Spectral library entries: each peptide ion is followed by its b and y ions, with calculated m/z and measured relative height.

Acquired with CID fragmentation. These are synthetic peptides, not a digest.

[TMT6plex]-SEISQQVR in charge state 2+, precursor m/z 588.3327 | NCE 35
175.119 220 [y1+] / 274.187 100 [y2+] / 309.172 30 [y5++] / 317.202 200 [b1+] / 402.246 90 [y3+] / 430.235 30 [y7++] / 446.245 870 [b2+] / 530.305 150 [y4+] / 559.329 1000 [b3+] / 617.337 270 [y5+]
646.361 310 [b4+] / 730.421 380 [y6+] / 774.419 230 [b5+] / 859.463 130 [y7+] / 902.478 340 [b6+] / 1001.547 220 [b7+]

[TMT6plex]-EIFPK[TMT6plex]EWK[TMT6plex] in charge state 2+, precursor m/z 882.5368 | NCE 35
359.213 360 [b1+] / 376.276 100 [y1+] / 472.297 430 [b2+] / 537.342 30 [b5++] / 562.355 410 [y2+] / 573.358 470 [y5++] / 601.863 100 [b6++] / 619.365 510 [b3+] / 646.892 240 [y6++] / 691.398 120 [y3+]
694.903 110 [b7++] / 703.434 470 [y7++] / 716.418 20 [b4+] / 1048.656 70 [y4+] / 1073.676 100 [b5+] / 1145.708 1000 [y5+] / 1202.719 340 [b6+] / 1292.777 510 [y6+] / 1388.798 110 [b7+] / 1405.861 190 [y7+]

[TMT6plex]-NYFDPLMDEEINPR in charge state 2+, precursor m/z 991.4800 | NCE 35
344.213 40 [b1+] / 499.299 60 [y4+] / 507.276 70 [b2+] / 628.341 50 [y5+] / 654.345 70 [b3+] / 757.384 250 [y6+] / 769.372 970 [b4+] / 872.411 40 [y7+] / 979.509 20 [b6+] / 1003.451 20 [y8+]
1110.549 40 [b7+] / 1213.588 1000 [y10+] / 1225.576 160 [b8+] / 1328.615 60 [y11+] / 1354.619 30 [b9+] / 1475.683 40 [y12+] / 1483.661 30 [b10+] / 1596.745 20 [b11+] / 1638.747 40 [y13+] / 1710.788 30 [b12+]

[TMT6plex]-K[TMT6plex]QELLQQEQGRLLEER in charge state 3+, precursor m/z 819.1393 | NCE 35
304.162 150 [y2+] / 408.240 30 [y6++] / 422.768 60 [b3++] / 433.204 10 [y3+] / 479.310 50 [b4++] / 500.780 60 [y8++] / 535.852 70 [b5++] / 546.288 20 [y4+] / 587.428 60 [b1+] / 599.882 110 [b6++]
629.331 10 [y10++] / 659.372 50 [y5+] / 663.911 90 [b7++] / 693.360 20 [y11++] / 715.487 40 [b2+] / 728.432 60 [b8++] / 749.902 20 [y12++] / 792.461 100 [b9++] / 806.444 70 [y13++] / 844.529 70 [b3+]
870.966 20 [y14++] / 872.495 20 [y7+] / 899.023 90 [b11++] / 934.995 20 [y15++] / 955.565 60 [b12++] / 957.613 40 [b4+] / 1000.553 10 [y8+] / 1012.107 140 [b13++] / 1070.697 50 [b5+] / 1076.628 1000 [b14++]
1141.149 510 [b15++] / 1198.756 40 [b6+] / 1326.815 20 [b7+] / 1455.857 40 [b8+]

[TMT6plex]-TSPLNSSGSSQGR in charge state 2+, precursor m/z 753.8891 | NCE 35
331.218 200 [b1+] / 339.662 10 [y7++] / 360.199 20 [y3+] / 383.178 20 [y8++] / 418.250 340 [b2+] / 440.199 20 [y9++] / 447.231 30 [y4+] / 496.741 10 [y10++] / 515.303 30 [b3+] / 534.263 90 [y5+]
545.268 30 [y11++] / 588.784 40 [y12++] / 591.284 100 [y6+] / 628.387 200 [b4+] / 678.317 140 [y7+] / 742.430 280 [b5+] / 765.349 160 [y8+] / 829.462 110 [b6+] / 879.391 200 [y9+] / 916.494 150 [b7+]
973.515 130 [b8+] / 992.476 50 [y10+] / 1060.547 110 [b9+] / 1089.528 1000 [y11+] / 1147.579 100 [b10+] / 1176.560 520 [y12+] / 1275.638 80 [b11+] / 1332.659 160 [b12+]

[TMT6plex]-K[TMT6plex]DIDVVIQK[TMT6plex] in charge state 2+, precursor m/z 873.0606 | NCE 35
358.747 10 [y4++] / 376.276 310 [y1+] / 465.787 70 [b4++] / 504.334 270 [y2+] / 515.321 50 [b5++] / 564.855 120 [b6++] / 587.428 170 [b1+] / 617.418 270 [y3+] / 621.397 50 [b7++] / 685.426 60 [b8++]
702.455 580 [b2+] / 716.487 160 [y4+] / 815.539 870 [b3+] / 930.566 1000 [b4+] / 1029.635 200 [b5+] / 1043.666 390 [y7+] / 1128.703 320 [b6+] / 1158.693 200 [y8+] / 1241.787 250 [b7+] / 1369.846 190 [b8+]

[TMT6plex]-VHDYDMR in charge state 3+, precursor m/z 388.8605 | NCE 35
233.652 190 [b2++] / 291.166 220 [b3++] / 306.159 520 [y2+] / 329.239 90 [b1+] / 350.142 20 [y5++] / 372.698 60 [b4++] / 421.186 140 [y3+] / 430.211 1000 [b5++] / 466.298 100 [b2+] / 581.324 40 [b3+]
584.250 80 [y4+] / 699.277 90 [y5+]

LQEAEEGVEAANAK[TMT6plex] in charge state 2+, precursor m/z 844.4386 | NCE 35
242.150 20 [b2+] / 371.193 50 [b3+] / 376.276 560 [y1+] / 442.230 70 [b4+] / 447.313 340 [y2+] / 494.785 10 [y8++] / 559.306 30 [y9++] / 561.356 740 [y3+] / 571.272 130 [b5+] / 623.827 30 [y10++]
632.393 800 [y4+] / 659.346 80 [y11++] / 700.315 220 [b6+] / 703.430 740 [y5+] / 723.867 170 [y12++] / 757.336 130 [b7+] / 787.897 50 [y13++] / 832.473 1000 [y6+] / 856.405 250 [b8+] / 931.541 180 [y7+]
985.447 310 [b9+] / 988.562 690 [y8+] / 1056.484 390 [b10+] / 1117.605 420 [y9+] / 1127.521 370 [b11+] / 1241.564 140 [b12+] / 1246.648 170 [y10+] / 1312.602 330 [b13+] / 1317.685 130 [y11+] / 1446.727 80 [y12+]